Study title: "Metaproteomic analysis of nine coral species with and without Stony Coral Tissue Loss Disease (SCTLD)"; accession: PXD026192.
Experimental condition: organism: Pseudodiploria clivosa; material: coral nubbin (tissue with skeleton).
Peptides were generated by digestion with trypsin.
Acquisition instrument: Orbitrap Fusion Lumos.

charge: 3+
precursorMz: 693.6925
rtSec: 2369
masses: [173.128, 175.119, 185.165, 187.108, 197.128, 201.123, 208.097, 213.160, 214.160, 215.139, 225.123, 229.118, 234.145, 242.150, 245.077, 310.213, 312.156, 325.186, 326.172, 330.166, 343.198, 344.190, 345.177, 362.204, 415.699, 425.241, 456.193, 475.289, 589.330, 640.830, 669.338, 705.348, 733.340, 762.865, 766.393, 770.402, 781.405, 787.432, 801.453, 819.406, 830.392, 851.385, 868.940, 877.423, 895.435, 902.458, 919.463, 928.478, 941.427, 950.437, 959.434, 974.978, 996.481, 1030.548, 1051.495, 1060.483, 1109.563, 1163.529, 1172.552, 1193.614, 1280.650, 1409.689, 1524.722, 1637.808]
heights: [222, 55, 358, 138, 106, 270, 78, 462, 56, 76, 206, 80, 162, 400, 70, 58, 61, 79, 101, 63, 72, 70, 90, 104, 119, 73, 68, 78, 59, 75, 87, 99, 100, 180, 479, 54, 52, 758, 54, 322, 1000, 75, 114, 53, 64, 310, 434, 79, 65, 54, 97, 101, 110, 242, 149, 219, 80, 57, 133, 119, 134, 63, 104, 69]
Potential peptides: no reliable match